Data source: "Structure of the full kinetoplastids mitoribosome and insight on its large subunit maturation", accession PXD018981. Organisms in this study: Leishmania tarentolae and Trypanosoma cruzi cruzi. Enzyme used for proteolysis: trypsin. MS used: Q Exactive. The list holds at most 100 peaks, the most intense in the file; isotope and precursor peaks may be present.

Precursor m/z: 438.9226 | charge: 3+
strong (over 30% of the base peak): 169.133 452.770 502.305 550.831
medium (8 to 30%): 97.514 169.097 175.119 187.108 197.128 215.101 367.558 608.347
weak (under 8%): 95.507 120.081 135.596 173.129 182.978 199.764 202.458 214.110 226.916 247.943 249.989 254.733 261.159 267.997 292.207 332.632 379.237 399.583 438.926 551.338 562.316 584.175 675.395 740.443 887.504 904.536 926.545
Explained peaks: [(175.119, "y1+ +R"), (379.237, "y6++"), (904.536, "y7+ +F"), (452.770, "y7++"), (502.305, "y8++ +V"), (550.831, "y9++ +P"), (367.558, "y9+++"), (608.347, "y10++ +D"), (215.101, "b2+ +VD"), (740.443, "y6-NH3+"), (887.504, "y7-NH3+"), (187.108, "a2+"), (169.133, "internal-PV-CO"), (197.128, "internal-PV"), (261.159, "internal-FL"), (120.081, "F immonium")]
Suggested sequence: VDPVFLEALRR - 99%
Molecular formula: C60H99N17O16
Monoisotopic mass: 1313.7456 Da
Intensity explained: 76%
Bonds covered: 6 of 10
Order taken from the database: L6-R10